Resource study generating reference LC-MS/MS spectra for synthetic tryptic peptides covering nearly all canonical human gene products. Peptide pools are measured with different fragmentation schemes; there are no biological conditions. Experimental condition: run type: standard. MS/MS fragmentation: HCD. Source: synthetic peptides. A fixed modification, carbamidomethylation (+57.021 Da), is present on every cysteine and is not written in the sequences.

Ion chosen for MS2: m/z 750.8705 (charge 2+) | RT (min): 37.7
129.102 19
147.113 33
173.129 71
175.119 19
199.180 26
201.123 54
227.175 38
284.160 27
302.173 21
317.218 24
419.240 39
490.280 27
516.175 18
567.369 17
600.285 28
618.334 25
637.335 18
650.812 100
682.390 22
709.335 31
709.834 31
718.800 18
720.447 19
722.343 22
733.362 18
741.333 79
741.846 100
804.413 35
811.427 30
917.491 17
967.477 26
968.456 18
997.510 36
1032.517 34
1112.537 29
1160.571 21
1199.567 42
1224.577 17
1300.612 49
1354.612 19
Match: SLTSDWEDHLAVK
P(correct): 99%
Lower-ranked matches: none close
Elemental formula: C66H101N17O23
Calculated mass: 1499.7256 Da
Explained intensity: 47%
Bonds covered: 9 of 12
Stretches of unproven order: S1-L2, H9-L10, A11-V12
Fragment ions:
129.102 19 y1-H2O+
147.113 33 y1+
173.129 71 a2+
175.119 19 ?
199.180 26 ?
201.123 54 b2+
227.175 38 ?
284.160 27 b3-H2O+
302.173 21 b3+
317.218 24 y3+
419.240 39 ?
490.280 27 ?
516.175 18 ?
567.369 17 y5+
600.285 28 y10++
618.334 25 ?
637.335 18 ?
650.812 100 y11++
682.390 22 y6+
709.335 31 ?
709.834 31 ?
718.800 18 ?
720.447 19 ?
722.343 22 ?
733.362 18 ?
741.333 79 ?
741.846 100 ?
804.413 35 ?
811.427 30 y7+
917.491 17 ?
967.477 26 ?
968.456 18 ?
997.510 36 y8+
1032.517 34 ?
1112.537 29 y9+
1160.571 21 ?
1199.567 42 y10+
1224.577 17 ?
1300.612 49 y11+
1354.612 19 b12+